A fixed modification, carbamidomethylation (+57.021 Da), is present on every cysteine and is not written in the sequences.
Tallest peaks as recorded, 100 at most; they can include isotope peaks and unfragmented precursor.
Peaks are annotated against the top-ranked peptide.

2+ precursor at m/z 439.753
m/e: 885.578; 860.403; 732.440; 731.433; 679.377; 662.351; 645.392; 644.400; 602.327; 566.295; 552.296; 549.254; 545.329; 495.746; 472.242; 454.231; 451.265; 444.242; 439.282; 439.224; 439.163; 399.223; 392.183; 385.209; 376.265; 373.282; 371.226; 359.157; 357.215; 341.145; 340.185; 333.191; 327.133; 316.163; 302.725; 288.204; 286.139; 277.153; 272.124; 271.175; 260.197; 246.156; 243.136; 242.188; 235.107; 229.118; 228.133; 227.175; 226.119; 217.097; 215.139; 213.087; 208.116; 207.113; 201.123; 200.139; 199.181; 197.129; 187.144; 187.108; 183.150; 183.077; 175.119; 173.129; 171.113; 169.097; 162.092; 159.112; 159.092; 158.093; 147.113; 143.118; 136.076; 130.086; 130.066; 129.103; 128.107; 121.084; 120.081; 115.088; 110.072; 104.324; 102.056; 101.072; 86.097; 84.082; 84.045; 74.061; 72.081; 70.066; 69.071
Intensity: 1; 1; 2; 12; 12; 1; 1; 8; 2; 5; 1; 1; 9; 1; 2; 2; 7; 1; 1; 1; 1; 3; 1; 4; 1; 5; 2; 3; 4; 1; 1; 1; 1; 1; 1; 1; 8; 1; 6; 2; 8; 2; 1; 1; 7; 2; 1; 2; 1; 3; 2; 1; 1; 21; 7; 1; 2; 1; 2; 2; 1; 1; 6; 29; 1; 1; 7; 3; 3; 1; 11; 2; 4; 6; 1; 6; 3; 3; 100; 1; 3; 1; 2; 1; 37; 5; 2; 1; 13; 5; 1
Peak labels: imm(F) at 120.08, imm(L/I) at 86.10, a2 at 207.11, imm(V) at 72.08, y7 at 731.43, y1 at 147.11, y5 at 545.33, y2 at 260.20, y6 at 644.40, GDL internal at 286.14, DL-CO internal at 201.12, b2 at 235.11, y1-H2O at 129.10, VGD internal at 272.12, y1-NH3 at 130.09, y3 at 373.28, imm(K-NH3) at 84.08, VGDL internal at 385.21, y7-H2O++ at 357.22, imm(F) M+1 at 121.08, b2-H2O at 217.10, SVGD internal at 359.16, GDLL internal at 399.22, SV-CO internal at 159.11, SV internal at 187.11, LL-CO internal at 199.18, DL internal at 229.12, y7 M+1 at 732.44, LL internal at 227.18, b3-H2O at 316.16, a2 M+1 at 208.12, SV-H2O internal at 169.10, y2-H2O at 242.19
Peptide: FSVGDLLK, 0.98
Molecular formula: C41H67N9O12
Monoisotopic mass: 877.4909 Da
Matched intensity: 68%
Backbone bonds with an ion: 6 of 7
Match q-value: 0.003
Protein match: Guanine nucleotide-binding protein alpha-12 subunit (gpa-12, Q19572)
Protein positions: 107-114
Observed mass: 877.491 Da
Order not fixed by the main ion series: G4-D5

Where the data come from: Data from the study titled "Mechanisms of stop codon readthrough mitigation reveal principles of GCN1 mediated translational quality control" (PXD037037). The study covers Caenorhabditis elegans and Homo sapiens. Proteins were subjected to digestion with trypsin. Precursors were fragmented using HCD; instrument: Q Exactive HF.